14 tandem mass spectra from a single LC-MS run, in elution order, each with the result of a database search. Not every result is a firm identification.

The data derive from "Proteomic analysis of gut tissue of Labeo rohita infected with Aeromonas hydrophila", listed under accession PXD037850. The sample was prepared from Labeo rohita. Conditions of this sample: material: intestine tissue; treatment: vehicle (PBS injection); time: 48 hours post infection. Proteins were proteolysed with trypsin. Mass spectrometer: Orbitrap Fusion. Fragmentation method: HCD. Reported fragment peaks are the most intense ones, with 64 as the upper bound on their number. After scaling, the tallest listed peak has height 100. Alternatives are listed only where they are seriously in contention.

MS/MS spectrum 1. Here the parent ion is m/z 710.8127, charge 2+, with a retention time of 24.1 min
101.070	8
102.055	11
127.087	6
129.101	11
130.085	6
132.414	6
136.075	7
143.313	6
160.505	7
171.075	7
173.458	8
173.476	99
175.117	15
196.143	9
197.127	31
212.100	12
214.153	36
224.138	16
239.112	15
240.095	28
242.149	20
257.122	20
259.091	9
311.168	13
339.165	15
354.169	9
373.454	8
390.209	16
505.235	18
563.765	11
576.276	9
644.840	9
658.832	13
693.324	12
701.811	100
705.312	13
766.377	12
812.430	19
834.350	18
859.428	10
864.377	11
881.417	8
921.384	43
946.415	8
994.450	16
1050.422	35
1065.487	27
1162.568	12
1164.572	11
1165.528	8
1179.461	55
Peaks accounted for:
101.070,a(1)
102.055,immonium E
175.117,y(1)
214.153,a(2)
224.138,b(2)-H2O
242.149,b(2)
259.091,int(EE)
354.169,b(3)-NH3
390.209,y(3)
576.276,y(4)
701.811,prec-H2O²⁺
705.312,y(5)
834.350,y(6)
921.384,y(7)
1050.422,y(8)
1179.461,y(9)
Sequence: QLEESEEE[+57.0215]SQR
Posterior probability: 65%
Other contenders: QLEESEE[+57.0215]ESQR - 10%

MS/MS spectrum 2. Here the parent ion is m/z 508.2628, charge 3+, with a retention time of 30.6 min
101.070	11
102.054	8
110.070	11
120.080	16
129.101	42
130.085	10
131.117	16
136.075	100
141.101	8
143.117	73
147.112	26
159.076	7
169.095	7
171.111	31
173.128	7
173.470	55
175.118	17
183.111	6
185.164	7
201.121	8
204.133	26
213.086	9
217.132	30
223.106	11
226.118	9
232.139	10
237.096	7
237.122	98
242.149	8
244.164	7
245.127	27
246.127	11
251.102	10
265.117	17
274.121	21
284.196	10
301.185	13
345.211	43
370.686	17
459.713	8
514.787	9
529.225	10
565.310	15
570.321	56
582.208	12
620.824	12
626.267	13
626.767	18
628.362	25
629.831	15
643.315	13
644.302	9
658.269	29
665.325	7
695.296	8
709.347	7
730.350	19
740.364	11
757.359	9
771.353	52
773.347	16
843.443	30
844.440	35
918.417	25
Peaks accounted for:
101.070,immonium Q
102.054,immonium E
129.101,y(1)-H2O
130.085,y(1)-NH3
136.075,immonium Y
147.112,y(1)
237.122,a(2)
265.117,b(2)
514.787,y(9)²⁺
565.310,y(10)²⁺
620.824,y(11)-H2O²⁺
628.362,y(5)
629.831,y(11)²⁺
Sequence: TYETGQSKPD[+57.0215]LVK
Posterior probability: 35%

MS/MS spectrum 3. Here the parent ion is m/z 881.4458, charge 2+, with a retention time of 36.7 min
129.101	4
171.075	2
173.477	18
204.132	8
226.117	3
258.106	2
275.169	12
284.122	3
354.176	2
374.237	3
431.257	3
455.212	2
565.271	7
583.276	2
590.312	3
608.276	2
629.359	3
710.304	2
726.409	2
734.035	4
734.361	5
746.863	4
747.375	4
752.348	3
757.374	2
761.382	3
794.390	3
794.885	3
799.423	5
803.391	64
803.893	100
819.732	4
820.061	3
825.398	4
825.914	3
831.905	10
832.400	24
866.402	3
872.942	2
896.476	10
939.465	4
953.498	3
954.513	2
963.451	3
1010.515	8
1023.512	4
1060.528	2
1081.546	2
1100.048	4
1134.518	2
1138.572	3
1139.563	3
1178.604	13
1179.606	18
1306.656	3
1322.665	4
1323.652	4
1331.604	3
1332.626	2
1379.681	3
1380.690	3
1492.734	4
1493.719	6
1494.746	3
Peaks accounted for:
129.101,a(2)
204.132,y(2)
275.169,y(3)
284.122,int(GP[+15.9949]P[+15.9949])
374.237,y(4)
431.257,y(5)
629.359,y(7)
746.863,y(18)²⁺
752.348,b(9)
794.390,y(19)-H2O²⁺
794.885,y(19)-NH3²⁺
799.423,y(9)
803.391,y(19)²⁺
803.893,y(19)²⁺+i
831.905,y(20)²⁺
866.402,b(11)
896.476,y(10)
953.498,y(11)
963.451,b(12)
1010.515,y(12)
1081.546,y(13)
1138.572,y(14)
1322.665,y(16)
1331.604,b(16)
1379.681,y(17)
1380.690,y(17)+i
1492.734,y(18)
Sequence: VGP[+15.9949]P[+15.9949]GPSGAGGPP[+15.9949]GPTGVAGK
Posterior probability: 75%

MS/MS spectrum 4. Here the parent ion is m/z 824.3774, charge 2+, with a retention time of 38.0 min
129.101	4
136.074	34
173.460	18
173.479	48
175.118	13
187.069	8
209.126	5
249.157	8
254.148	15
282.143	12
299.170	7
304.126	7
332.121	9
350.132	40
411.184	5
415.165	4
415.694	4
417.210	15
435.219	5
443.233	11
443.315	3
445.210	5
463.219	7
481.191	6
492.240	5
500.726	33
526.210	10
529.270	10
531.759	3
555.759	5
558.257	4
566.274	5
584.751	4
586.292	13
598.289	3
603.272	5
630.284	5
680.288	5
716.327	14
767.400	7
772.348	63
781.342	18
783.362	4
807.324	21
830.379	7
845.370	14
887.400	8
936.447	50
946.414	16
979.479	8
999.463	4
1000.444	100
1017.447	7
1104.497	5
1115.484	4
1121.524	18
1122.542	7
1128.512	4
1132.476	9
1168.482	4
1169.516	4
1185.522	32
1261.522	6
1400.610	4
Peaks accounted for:
136.074,immonium Y
175.118,y(1)
187.069,b(2)
299.170,int(IGQ)
332.121,b(3)-H2O
350.132,b(3)
415.165,int(P[+15.9949]GPM[+15.9949])
415.694,y(8)²⁺
435.219,a(4)
445.210,b(4)-H2O
463.219,b(4)
500.726,y(10)²⁺
529.270,y(5)
584.751,y(12)-NH3²⁺
586.292,y(6)
630.284,b(6)-H2O
830.379,y(8)
887.400,y(9)
936.447,y(10)-CH4SO
1000.444,y(10)
1121.524,y(12)-CH4SO
1128.512,y(11)
1185.522,y(12)
Sequence: EGYIGQP[+15.9949]GPM[+15.9949]GPP[+15.9949]GSR
Posterior probability: 55%
Other contenders: EGYIGQP[+15.9949]GP[+15.9949]MGPP[+15.9949]GSR - 15%

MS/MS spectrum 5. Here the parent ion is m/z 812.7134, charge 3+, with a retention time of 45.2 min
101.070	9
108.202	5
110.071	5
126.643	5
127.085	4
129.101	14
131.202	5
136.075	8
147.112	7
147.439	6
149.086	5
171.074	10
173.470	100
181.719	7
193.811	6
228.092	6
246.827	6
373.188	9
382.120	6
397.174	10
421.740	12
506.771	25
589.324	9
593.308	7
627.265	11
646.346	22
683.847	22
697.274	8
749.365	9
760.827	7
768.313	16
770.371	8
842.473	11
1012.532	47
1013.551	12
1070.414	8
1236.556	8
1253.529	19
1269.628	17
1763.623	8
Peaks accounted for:
129.101,y(1)-H2O
147.112,y(1)
421.740,y(10)²⁺
506.771,y(12)²⁺
589.324,y(7)
646.346,y(8)
683.847,y(16)²⁺
697.274,b(8)
768.313,b(9)
842.473,y(10)
1012.532,y(12)
1070.414,b(13)
1269.628,y(15)
Sequence: GDP[+15.9949]GPEGAAGSTGPP[+15.9949]GSP[+15.9949]GPVGASGGIGK
Posterior probability: 35%

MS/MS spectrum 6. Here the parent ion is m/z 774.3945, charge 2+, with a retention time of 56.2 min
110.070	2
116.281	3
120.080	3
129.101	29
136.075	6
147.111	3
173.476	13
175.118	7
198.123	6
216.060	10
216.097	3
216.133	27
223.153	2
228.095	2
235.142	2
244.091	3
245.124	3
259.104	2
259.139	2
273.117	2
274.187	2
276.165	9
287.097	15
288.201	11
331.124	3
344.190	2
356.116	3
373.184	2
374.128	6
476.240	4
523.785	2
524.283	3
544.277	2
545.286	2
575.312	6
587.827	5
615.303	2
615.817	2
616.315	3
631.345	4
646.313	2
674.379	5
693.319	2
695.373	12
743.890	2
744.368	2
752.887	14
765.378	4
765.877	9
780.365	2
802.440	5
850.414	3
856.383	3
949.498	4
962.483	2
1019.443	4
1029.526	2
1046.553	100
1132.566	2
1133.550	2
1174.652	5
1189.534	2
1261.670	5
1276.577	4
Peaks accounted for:
120.080,immonium F
175.118,y(1)
198.123,int(SK-H2O)
216.060,b(2)
216.097,int(GAS)
216.133,int(SK)
245.124,int(PF)
259.104,a(3)
259.139,y(2)-NH3
276.165,y(2)
287.097,b(3)
344.190,int(GASK)
356.116,b(4)-H2O
373.184,int(PFQ)
374.128,b(4)
476.240,y(4)
523.785,y(9)²⁺
575.312,y(5)
587.827,y(10)²⁺
631.345,y(11)²⁺
674.379,y(6)
695.373,y(13)²⁺
765.378,prec-H2O²⁺
765.877,prec-NH3²⁺
802.440,y(7)
856.383,b(8)-H2O
949.498,y(8)
1029.526,y(9)-NH3
1046.553,y(9)
1174.652,y(10)
1261.670,y(11)
Sequence: [+43.0058]-DGASKPFQVVAETR
Posterior probability: 90%

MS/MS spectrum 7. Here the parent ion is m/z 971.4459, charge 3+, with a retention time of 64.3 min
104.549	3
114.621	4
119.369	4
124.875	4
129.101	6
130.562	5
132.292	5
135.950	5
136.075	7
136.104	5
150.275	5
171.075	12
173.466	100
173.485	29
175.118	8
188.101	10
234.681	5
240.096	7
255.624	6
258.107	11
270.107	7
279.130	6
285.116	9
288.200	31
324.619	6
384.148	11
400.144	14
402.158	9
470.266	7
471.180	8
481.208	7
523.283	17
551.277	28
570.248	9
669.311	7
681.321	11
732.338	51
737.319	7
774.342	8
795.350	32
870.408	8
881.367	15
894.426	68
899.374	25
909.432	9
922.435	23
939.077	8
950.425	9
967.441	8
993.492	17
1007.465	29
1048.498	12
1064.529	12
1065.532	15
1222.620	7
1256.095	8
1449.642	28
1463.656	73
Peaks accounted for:
136.075,immonium Y
171.075,int(P[+15.9949]G)
175.118,y(1)
240.096,b(3)-H2O
258.107,b(3)
285.116,int(P[+15.9949]GN)
288.200,y(2)
384.148,b(5)-H2O
400.144,int(P[+15.9949]GND)
402.158,b(5)
471.180,int(P[+15.9949]GNDA)
551.277,int(P[+15.9949]GPP[+15.9949]GI)
570.248,int(P[+15.9949]GNDAV)
681.321,y(5)
732.338,y(13)²⁺
795.350,y(6)
881.367,b(11)-H2O
894.426,y(7)
899.374,b(11)
922.435,y(17)²⁺
993.492,y(8)
1007.465,y(19)²⁺
1064.529,y(9)
1065.532,y(9)+i
1256.095,y(25)²⁺
1449.642,b(17)
1463.656,y(13)
Sequence: GSP[+15.9949]GSP[+15.9949]GQAGAP[+15.9949]GPP[+15.9949]GIP[+15.9949]GNDAVVNYDDLR
Posterior probability: 35%

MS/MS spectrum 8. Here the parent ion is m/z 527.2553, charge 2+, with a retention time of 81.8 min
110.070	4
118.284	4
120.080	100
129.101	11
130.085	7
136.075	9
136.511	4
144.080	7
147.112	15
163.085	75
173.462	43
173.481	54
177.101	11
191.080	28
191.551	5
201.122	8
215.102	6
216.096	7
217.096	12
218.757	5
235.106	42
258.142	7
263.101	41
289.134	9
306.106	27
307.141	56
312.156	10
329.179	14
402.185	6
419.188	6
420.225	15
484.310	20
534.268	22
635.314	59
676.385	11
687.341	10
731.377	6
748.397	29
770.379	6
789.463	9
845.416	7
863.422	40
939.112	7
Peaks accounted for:
120.080,immonium F
129.101,y(1)-H2O
130.085,y(1)-NH3
147.112,y(1)
163.085,a(1)
191.080,b(1)
216.096,int(TN)
306.106,b(2)
307.141,y(2)
329.179,int(LTN)
419.188,b(3)
420.225,y(3)
534.268,y(4)
635.314,y(5)
731.377,y(6)-NH3
748.397,y(6)
845.416,y(7)-H2O
863.422,y(7)
Sequence: [+43.0058]-FDLTNIC[+57.0215]K
Posterior probability: 90%

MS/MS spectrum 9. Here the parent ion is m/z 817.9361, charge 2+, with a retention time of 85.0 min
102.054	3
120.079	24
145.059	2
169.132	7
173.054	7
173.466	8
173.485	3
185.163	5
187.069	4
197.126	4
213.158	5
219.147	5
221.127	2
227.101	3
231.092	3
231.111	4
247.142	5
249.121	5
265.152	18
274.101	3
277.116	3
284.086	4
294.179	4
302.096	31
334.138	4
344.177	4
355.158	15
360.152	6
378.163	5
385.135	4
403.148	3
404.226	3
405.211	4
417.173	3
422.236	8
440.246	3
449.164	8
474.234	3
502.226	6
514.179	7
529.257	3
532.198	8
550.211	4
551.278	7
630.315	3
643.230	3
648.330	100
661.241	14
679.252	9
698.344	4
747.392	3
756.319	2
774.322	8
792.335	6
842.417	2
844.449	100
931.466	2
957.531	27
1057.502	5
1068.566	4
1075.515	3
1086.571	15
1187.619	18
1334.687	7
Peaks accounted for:
102.054,immonium E
120.079,immonium F
185.163,a(2)
213.158,b(2)
247.142,y(2)-H2O
265.152,y(2)
842.417,b(9)-H2O
931.466,b(10)
1057.502,b(12)-H2O
1075.515,b(12)
Sequence: LVETSTASAASGPVVFV
Posterior probability: 70%

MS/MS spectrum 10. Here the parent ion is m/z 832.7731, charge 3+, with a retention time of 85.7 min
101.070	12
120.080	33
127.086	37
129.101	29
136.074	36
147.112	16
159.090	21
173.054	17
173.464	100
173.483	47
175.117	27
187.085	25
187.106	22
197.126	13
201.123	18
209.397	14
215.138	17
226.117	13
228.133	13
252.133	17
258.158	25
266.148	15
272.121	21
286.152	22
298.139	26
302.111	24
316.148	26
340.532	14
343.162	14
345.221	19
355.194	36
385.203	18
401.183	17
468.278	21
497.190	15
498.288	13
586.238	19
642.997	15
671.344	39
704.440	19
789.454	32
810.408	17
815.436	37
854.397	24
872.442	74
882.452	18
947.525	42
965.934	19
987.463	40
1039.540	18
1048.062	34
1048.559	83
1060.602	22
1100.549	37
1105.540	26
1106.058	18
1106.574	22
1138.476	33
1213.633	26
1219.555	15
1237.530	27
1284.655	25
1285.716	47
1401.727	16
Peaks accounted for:
101.070,immonium Q
120.080,immonium F
159.090,immonium W
175.117,y(1)
258.158,a(2)
286.152,b(2)
345.221,y(3)
401.183,b(3)
704.440,y(6)
947.525,y(8)
1039.540,y(18)-NH3²⁺
1048.062,y(18)²⁺
1048.559,y(18)²⁺+i
1060.602,y(9)
1285.716,y(11)
Sequence: VWDPNNQLKDPQIDQFLVVAR at M+1
Posterior probability: 70%
Other contenders: VWDPN[+0.9840]NQLKDPQIDQFLVVAR - 10%; VWDPNN[+0.9840]QLKDPQIDQFLVVAR - 10%

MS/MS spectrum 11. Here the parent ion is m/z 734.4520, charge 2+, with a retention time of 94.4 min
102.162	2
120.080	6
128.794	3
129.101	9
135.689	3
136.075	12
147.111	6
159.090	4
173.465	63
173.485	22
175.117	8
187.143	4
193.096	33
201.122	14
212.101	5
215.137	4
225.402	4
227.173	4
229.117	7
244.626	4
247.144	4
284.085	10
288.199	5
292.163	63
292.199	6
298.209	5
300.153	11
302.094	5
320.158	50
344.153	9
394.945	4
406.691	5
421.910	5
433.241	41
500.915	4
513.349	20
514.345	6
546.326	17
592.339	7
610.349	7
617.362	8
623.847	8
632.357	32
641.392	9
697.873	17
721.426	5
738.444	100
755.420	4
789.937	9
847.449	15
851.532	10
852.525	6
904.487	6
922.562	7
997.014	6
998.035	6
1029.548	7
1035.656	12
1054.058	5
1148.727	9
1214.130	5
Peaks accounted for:
129.101,y(1)-H2O
136.075,immonium Y
147.111,y(1)
193.096,a(1)
227.173,int(IL)
292.163,a(2)
298.209,int(ILA)
320.158,b(2)
433.241,b(3)
546.326,b(4)
592.339,int(PPGLNL)
617.362,b(5)
641.392,y(6)
721.426,y(7)-NH3
738.444,y(7)
851.532,y(8)
922.562,y(9)
1035.656,y(10)
1148.727,y(11)
Sequence: [+57.0215]-YVILAIPPGLNLK
Posterior probability: 75%

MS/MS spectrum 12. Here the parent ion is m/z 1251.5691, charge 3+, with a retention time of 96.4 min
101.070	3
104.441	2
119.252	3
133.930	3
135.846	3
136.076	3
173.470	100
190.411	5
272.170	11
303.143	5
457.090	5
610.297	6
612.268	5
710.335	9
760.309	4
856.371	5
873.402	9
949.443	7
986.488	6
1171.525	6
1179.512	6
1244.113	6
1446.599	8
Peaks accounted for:
101.070,immonium Q
136.076,immonium Y
710.335,y(7)
856.371,y(8)-NH3
873.402,y(8)
949.443,b(8)
986.488,y(9)
Sequence: TAIEFSNWSPDFPQNSANLWDC[+57.0215]GQIYTGNYAGK at M+1
Posterior probability: 55%

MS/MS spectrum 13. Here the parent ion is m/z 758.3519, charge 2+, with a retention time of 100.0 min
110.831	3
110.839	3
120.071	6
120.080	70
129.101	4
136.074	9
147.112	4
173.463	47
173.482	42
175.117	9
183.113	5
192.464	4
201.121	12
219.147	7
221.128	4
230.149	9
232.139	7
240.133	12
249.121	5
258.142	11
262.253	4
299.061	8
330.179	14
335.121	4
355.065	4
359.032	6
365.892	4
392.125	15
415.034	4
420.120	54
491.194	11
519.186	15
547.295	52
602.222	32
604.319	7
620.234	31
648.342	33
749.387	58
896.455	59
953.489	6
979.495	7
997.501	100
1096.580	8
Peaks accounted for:
120.080,immonium F
175.117,y(1)
183.113,int(VT-H2O)
201.121,int(VT)
221.128,int(TF-CO)
232.139,y(2)
249.121,int(TF)
392.125,a(3)
420.120,b(3)
491.194,a(4)
519.186,b(4)
547.295,y(5)
602.222,b(5)-H2O
620.234,b(5)
648.342,y(6)
749.387,y(7)
896.455,y(8)
979.495,y(9)-H2O
997.501,y(9)
1096.580,y(10)
Sequence: C[+39.9949]EFVTFTTPFAGR
Posterior probability: 70%

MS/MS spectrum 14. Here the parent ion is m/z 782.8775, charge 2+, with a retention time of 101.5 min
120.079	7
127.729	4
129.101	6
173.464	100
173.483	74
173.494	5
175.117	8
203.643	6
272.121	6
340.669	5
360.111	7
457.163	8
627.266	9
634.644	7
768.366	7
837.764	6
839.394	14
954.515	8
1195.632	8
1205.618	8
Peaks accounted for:
120.079,immonium F
175.117,y(1)
360.111,b(3)
457.163,b(4)
627.266,b(6)
768.366,y(6)
839.394,y(7)
1205.618,y(11)
Sequence: [+43.0058]-SNDPVAVAFSDMLR
Posterior probability: 40%